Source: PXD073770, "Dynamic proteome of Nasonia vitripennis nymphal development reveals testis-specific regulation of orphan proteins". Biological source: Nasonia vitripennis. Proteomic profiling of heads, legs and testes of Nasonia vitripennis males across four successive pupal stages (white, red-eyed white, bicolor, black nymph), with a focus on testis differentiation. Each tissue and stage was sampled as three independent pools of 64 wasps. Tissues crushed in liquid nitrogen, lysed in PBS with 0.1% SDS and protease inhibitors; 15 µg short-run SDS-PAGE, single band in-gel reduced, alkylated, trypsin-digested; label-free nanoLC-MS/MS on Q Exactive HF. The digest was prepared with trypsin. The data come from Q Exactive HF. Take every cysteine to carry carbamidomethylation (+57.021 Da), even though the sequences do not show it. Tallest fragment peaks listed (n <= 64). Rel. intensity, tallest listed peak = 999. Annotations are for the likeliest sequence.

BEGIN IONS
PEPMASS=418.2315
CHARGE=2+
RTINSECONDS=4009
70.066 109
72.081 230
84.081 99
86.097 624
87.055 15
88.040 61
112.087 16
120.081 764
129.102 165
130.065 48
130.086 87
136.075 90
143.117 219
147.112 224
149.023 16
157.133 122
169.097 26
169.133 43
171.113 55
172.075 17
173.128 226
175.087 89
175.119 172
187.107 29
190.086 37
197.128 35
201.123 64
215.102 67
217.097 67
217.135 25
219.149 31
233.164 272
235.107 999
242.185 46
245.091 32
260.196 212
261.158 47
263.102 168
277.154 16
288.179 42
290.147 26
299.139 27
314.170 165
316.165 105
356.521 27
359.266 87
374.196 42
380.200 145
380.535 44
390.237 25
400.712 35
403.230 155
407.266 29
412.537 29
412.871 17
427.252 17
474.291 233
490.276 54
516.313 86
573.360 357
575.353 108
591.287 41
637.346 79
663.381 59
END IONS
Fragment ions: y(1) (147.112), y(2) (260.196), y(3) (359.266), y(4) (474.291), y(5) (573.360), b(2) (263.102), y(1)-18 (129.102), y(1)-17 (130.086), y(2)-18 (242.185), b(2)-18 (245.091), a(1) (88.040), a(2) (235.107), int VD-28 (187.107), int VD (215.102), int VDV (314.170), int VDVL (427.252), imm(V) (72.081), imm(K-17) (84.081), imm(L/I) (86.097), imm(F) (120.081)
Shortlist:
1. DFVDVLK (firm, 99%)
PTMs: none
Monoisotopic mass: 834.4487 Da
Mass error: -0.3 ppm
Source protein: Importin N-terminal domain-containing protein (A0A7M7LQG1)
Position in protein: 969-975
Taxon: Nasonia vitripennis
Neutral mass: 834.448 Da
Stretches of unproven order: D1-F2